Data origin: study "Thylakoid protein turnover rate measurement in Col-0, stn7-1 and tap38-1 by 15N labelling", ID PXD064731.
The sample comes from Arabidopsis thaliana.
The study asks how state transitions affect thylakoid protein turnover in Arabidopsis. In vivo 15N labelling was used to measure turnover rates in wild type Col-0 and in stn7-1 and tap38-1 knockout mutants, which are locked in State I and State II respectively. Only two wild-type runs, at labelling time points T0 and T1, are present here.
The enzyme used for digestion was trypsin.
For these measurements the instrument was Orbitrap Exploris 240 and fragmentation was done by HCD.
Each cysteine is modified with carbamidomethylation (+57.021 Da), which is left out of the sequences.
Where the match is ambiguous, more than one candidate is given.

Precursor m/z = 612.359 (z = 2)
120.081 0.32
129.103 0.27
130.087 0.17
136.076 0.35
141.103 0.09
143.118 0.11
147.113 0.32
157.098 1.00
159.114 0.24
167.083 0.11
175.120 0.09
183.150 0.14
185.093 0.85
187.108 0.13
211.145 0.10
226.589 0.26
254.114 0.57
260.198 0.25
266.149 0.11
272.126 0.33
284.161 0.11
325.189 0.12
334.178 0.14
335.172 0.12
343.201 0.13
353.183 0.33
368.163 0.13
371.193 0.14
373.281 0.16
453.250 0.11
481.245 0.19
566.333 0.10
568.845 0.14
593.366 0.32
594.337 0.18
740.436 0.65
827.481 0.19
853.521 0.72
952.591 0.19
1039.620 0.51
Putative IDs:
1. SPSVIFGYLLK (prob. 99%)
Mods: none | Calculated monoisotopic mass: 1222.6962 Da | Matched intensity: 85% | Bonds covered: 9 of 10 | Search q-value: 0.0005 | Organism: Arabidopsis thaliana | Observed mass: 1222.703 Da | Termini: one end was not made by the enzyme | Order not fixed by the main ion series: G7-Y8
Identified fragments:
y1+: 147.11
y2+: 260.20
y3+: 373.28
y5+: 593.37
y6+: 740.44
y7+: 853.52
y8+: 952.59
y9+: 1039.62
y10++: 568.85
b2+: 185.09
b3+: 272.13
b4+: 371.19
y1-H2O+: 129.10
y1-NH3+: 130.09
b2-H2O+: 167.08
b3-H2O+: 254.11
b4-H2O+: 353.18
a2+: 157.10
a4+: 343.20
SV-CO internal: 159.11
SV internal: 187.11
PSV-H2O internal: 266.15
PSV internal: 284.16
GYL internal: 334.18
FGY internal: 368.16
IFGY internal: 481.25
imm. F: 120.08
imm. Y: 136.08